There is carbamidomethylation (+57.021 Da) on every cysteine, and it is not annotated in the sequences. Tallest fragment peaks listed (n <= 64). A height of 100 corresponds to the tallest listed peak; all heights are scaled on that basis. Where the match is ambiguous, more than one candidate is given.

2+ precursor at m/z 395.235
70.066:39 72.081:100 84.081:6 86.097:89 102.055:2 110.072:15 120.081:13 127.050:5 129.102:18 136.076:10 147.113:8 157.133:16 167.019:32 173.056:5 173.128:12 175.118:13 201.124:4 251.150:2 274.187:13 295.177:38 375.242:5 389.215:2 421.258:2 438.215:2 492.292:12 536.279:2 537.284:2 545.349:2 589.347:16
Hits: {"LSPAVFR": "toss-up", "LSPAFVR": "long shot"}
Matched peaks, taking the likeliest candidate:
  72.081 imm. V
  86.097 imm. L/I
  70.066 imm. P
  295.177 y5^2
  589.347 y5
  120.081 imm. F
  175.118 y1
  173.128 a2
  492.292 y4
  201.124 b2
  421.258 y3

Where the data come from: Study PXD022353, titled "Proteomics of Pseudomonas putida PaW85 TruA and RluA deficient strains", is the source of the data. Species of origin: Pseudomonas putida KT2440. Experimental condition: strain: PaW85 (KT2440 isogenic); material: whole cells; genotype: rluA deletion; medium: M9 glucose + casamino acids; time: mid-log phase. Proteolysis was carried out with trypsin. The experiment used LTQ Orbitrap XL as its mass spectrometer.